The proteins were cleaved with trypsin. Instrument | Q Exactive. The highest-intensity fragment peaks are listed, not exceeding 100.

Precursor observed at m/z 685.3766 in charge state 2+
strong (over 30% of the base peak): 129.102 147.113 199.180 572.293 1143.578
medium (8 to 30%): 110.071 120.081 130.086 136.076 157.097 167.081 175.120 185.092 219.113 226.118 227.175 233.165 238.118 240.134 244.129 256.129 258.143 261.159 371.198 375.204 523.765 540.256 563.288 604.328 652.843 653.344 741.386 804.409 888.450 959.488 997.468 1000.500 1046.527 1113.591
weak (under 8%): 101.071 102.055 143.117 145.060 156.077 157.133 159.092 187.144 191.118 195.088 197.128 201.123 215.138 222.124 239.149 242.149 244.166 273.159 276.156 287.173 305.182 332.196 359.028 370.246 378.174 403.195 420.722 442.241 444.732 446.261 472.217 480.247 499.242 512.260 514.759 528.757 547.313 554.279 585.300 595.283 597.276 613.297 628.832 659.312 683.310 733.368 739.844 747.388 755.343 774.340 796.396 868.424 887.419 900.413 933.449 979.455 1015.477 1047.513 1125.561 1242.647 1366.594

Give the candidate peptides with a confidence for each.
* LLPSAFHGTGLEK: 99%

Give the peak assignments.
m/z 102.06: immonium E
m/z 110.07: immonium H
m/z 120.08: immonium F
m/z 129.10: y1-H2O
m/z 130.09: y1-NH3
m/z 147.11: y1
m/z 157.10: internal PS-CO
m/z 167.08: internal PS-H2O
m/z 185.09: internal PS
m/z 191.12: internal AF-CO
m/z 195.09: internal HG
m/z 199.18: a2
m/z 219.11: internal AF
m/z 227.18: b2
m/z 238.12: internal PSA-H2O
m/z 256.13: internal PSA
m/z 258.14: y2-H2O
m/z 276.16: y2
m/z 371.20: y7 2+
m/z 403.20: internal PSAF
m/z 444.73: y8 2+
m/z 446.26: y4
m/z 480.25: y9 2+
m/z 514.76: y10-H2O 2+
m/z 523.77: y10 2+
m/z 540.26: internal PSAFH
m/z 547.31: y5
m/z 563.29: y11-H2O 2+
m/z 572.29: y11 2+
m/z 597.28: internal PSAFHG
m/z 604.33: y6
m/z 628.83: y12 2+
m/z 741.39: y7
m/z 888.45: y8
m/z 959.49: y9
m/z 1046.53: y10
m/z 1125.56: y11-H2O
m/z 1143.58: y11
Looks chimeric with: GSVAFLITSDEEGPAHHGTK [z=3] - b2 145.06, b3 244.13, y3 305.18, y4 442.24, y7 747.39, y8 804.41, y9 933.45